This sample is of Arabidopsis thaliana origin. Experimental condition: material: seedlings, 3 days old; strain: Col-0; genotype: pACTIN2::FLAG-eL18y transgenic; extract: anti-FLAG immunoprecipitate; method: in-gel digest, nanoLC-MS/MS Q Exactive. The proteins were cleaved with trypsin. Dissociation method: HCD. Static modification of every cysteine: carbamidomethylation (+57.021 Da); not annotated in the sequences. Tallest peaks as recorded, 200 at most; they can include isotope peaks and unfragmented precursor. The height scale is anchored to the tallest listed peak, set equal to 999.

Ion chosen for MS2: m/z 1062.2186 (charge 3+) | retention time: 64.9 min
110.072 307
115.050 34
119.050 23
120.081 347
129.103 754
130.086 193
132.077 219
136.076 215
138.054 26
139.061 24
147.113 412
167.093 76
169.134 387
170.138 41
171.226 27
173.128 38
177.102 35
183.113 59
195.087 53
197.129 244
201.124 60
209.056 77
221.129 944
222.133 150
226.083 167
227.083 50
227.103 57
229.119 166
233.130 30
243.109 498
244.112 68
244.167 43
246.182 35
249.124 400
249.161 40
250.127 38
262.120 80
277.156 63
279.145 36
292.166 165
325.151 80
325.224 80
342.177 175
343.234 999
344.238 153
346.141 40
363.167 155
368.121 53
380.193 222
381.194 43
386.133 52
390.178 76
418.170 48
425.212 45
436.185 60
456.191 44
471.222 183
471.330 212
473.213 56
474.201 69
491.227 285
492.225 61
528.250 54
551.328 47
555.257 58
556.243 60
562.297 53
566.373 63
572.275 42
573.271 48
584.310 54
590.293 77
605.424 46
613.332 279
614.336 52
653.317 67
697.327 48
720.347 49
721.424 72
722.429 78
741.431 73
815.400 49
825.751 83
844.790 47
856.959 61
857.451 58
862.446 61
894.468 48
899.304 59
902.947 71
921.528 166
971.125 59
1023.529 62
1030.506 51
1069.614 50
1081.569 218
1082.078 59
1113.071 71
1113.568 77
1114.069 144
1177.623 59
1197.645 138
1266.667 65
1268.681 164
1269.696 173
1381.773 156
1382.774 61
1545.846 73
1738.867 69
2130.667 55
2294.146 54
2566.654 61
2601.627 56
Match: TFNQVEIKPEM(ox)IGHYLAEFSISYKPVK
Confidence in the match: 99%
Competing matches: none close
Mods: oxidation on M11
Elemental formula: C148H226N34O42S
Monoisotopic mass: 3183.6315 Da
Error: +0.8 ppm
Matched intensity: 70%
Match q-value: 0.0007
Neutral mass: 3183.634 Da
Order taken from the database: T1-F2, E6-K8, P9-Y15, E18-I21, S22-Y23
Marked peaks:
| m/z | ion |
|---|---|
| 147.11 | y1 |
| 246.18 | y2 |
| 343.23 | y3 |
| 471.33 | y4 |
| 721.42 | y6 |
| 1197.65 | y10 |
| 1268.68 | y11 |
| 1381.77 | y12 |
| 1113.07 | y19^2 |
| 249.12 | b2 |
| 363.17 | b3 |
| 491.23 | b4 |
| 590.29 | b5 |
| 129.10 | y1-H2O |
| 130.09 | y1-NH3 |
| 325.22 | y3-H2O |
| 346.14 | b3-NH3 |
| 473.21 | b4-H2O |
| 474.20 | b4-NH3 |
| 573.27 | b5-NH3 |
| 815.40 | b7-NH3 |
| 221.13 | a2 |
| 562.30 | a5 |
| 167.09 | internal-GH-CO |
| 169.13 | internal-PV-CO |
| 173.13 | internal-SI-CO |
| 183.11 | internal-SI-H2O |
| 195.09 | internal-GH |
| 197.13 | internal-PV |
| 201.12 | internal-SI |
| 227.10 | internal-PE |
| 229.12 | internal-VE |
| 243.11 | internal-NQ |
| 249.16 | internal-YL-CO |
| 262.12 | internal-FN |
| 277.16 | internal-YL |
| 292.17 | internal-YK |
| 342.18 | internal-NQV |
| 390.18 | internal-FNQ |
| 471.22 | internal-NQVE |
| 110.07 | imm H |
| 120.08 | imm F |
| 136.08 | imm Y |
| 170.14 | internal-PV-CO 13C |
| 222.13 | a2 13C |
| 244.11 | internal-NQ 13C |
| 250.13 | b2 13C |
| 344.24 | y3 13C |
| 1113.57 | y19^2 13C |
| 1114.07 | y19^2 13C2 |
| 1269.70 | y11 13C |
| 1382.77 | y12 13C |